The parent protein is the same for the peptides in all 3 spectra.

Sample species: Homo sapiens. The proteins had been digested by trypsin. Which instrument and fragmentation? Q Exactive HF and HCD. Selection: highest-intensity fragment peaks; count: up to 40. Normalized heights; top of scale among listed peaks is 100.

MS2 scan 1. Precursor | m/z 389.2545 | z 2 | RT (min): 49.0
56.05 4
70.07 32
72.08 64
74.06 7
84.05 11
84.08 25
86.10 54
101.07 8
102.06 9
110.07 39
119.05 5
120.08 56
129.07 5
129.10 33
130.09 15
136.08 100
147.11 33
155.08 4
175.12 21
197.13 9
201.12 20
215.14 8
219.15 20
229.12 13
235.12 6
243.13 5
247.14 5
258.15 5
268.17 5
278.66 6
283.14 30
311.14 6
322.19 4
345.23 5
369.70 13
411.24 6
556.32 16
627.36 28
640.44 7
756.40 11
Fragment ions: y1 +K at 147.11, y6 at 640.44, b2 +HP at 235.12, y1-H2O at 129.10, y1-NH3 at 130.09, internal-PGL at 268.17, Imm-P at 70.07, Imm-K-NH3 at 84.08, Imm-L/I at 86.10, Imm-H at 110.07
First choice: HPGLILK (prob. 95%)

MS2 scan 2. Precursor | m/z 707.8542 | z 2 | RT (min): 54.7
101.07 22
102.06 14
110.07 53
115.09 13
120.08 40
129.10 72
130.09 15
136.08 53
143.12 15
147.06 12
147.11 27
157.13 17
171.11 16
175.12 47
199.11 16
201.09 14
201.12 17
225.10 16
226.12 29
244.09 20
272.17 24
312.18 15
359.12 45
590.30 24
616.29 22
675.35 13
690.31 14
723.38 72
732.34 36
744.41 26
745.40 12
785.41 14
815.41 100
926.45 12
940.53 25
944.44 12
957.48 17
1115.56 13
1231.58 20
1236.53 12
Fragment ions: y1 +R at 175.12, y2 +P at 272.17, y6 at 723.38, y8 +SF at 957.48, y10 +GT at 1115.56, b2 +VA at 171.11, a2 at 143.12, Imm-Q at 101.07, Imm-E at 102.06, Imm-F at 120.08
First choice: VAEGTSFPPQEPR (prob. 99%)

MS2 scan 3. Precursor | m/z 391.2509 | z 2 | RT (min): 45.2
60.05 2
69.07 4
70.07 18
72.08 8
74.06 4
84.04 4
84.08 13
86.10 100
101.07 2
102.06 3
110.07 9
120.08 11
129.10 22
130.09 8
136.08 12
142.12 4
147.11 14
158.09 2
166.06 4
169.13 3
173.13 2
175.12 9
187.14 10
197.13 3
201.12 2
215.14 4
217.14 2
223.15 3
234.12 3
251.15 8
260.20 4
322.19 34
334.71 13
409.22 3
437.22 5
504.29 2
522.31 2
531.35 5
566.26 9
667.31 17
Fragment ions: y1 +K at 147.11, y2 +L at 260.20, y5 +ASI at 531.35, y6^2+ +H at 334.71, b2 +LH at 251.15, b3 +A at 322.19, b4 +S at 409.22, b5 +I at 522.31, y1-H2O at 129.10, y1-NH3 at 130.09, b5-H2O at 504.29, a2 at 223.15, internal-SI-CO at 173.13, internal-SI at 201.12, Imm-S at 60.05, Imm-K-NH3 at 84.08, Imm-L/I at 86.10, Imm-H at 110.07
First choice: LHASILK (prob. 99%)

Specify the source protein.
Calcineurin-binding protein cabin-1 (CABIN1, Q9Y6J0).